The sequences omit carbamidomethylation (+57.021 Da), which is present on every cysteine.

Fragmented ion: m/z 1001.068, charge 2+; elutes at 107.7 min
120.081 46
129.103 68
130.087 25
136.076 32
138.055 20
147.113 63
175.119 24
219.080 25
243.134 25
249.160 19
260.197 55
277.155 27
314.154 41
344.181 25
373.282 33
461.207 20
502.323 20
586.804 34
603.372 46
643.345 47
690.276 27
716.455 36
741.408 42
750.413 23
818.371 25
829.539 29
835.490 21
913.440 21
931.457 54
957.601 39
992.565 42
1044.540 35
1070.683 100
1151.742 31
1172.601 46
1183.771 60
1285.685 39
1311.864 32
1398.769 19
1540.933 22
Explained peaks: y1 +K = 147.11 | y2 +I = 260.20 | y3 +L = 373.28 | y4 +E = 502.32 | y5 +T = 603.37 | y6 +I = 716.46 | y7 +I = 829.54 | y8 +Q = 957.60 | y9 +L = 1070.68 | y10 +I = 1183.77 | y11 +K = 1311.86 | y13 +ND = 1540.93 | y14^2+ +E = 835.49 | b2 +MS = 219.08 | b4 +LE = 461.21 | b6 +ND = 690.28 | b7 +K = 818.37 | b8 +I = 931.46 | b9 +L = 1044.54 | b10 +Q = 1172.60 | b10^2+ = 586.80 | b11 +I = 1285.69 | b11^2+ = 643.35 | b12 +I = 1398.77 | b13^2+ +T = 750.41 | y1-H2O = 129.10 | y1-NH3 = 130.09 | b3-H2O = 314.15 | b8-H2O = 913.44 | b13-H2O^2+ = 741.41 | p-NH3^2+ = 992.57 | LE internal = 243.13 | ITE internal = 344.18
Rank 1: MSLENDKILQIITELIK
Confidence: firm, 99%
Modified residues: none
Share of listed intensity explained: 86%
Bonds covered: 14 of 16
Protein: ATP-dependent RNA helicase DHX29 (DHX29, Q7Z478)
Location: 1349-1365
Stretches of unproven order: M1-S2, N5-D6

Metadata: Sample from Homo sapiens. Sample details: material: bladder tissue; method: LC-MS/MS, Q Exactive HF. The sample was digested using trypsin. Fragment ions were generated by HCD.